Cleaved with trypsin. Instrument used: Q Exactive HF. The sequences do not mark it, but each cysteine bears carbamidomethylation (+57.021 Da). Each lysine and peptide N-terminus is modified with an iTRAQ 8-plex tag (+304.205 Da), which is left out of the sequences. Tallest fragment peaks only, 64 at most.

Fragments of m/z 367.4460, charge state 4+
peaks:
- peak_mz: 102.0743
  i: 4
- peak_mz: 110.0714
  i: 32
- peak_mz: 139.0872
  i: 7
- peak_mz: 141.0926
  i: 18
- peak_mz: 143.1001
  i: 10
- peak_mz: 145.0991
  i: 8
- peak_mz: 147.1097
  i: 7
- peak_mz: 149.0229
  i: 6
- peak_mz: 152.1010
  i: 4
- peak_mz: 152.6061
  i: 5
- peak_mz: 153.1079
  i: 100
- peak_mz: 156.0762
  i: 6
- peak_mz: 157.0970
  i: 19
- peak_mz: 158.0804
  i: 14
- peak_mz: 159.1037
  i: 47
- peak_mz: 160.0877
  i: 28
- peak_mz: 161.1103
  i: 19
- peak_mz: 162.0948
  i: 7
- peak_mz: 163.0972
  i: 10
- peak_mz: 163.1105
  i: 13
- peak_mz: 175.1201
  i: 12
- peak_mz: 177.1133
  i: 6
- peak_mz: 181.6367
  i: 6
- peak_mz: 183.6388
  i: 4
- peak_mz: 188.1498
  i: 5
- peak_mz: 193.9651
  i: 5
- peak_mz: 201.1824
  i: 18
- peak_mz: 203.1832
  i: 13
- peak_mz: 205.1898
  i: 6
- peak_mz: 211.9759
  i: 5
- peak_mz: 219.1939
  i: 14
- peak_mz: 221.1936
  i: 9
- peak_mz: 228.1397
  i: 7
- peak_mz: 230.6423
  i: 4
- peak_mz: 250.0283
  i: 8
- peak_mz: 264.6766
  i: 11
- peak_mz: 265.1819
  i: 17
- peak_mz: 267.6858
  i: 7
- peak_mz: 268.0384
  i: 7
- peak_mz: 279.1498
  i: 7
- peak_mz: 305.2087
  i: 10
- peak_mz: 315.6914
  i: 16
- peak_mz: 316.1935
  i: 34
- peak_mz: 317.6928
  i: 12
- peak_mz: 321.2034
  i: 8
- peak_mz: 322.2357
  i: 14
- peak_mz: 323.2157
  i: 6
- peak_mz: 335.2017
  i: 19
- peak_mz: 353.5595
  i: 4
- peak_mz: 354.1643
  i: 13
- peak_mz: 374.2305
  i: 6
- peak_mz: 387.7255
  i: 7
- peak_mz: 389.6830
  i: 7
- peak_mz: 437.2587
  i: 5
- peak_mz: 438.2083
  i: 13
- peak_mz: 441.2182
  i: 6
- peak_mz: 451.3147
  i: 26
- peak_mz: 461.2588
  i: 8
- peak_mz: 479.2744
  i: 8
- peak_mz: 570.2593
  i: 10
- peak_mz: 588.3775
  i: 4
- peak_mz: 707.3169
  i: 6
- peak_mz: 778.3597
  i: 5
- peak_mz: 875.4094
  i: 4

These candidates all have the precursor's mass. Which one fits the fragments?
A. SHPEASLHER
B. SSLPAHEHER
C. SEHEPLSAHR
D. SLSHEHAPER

B. Match counts for b and y ions: 2 for A, 10 for B, 1 for C and 3 for D.

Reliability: secure
Marked peaks: imm H = 110.07; y5 2+ = 354.16; y7 2+ = 438.21; y1 = 175.12; y4 = 570.26; b2 = 479.27; b2-H2O = 461.26; y6 2+ = 389.68; y5 = 707.32; y3 = 441.22; y6 = 778.36; y7 = 875.41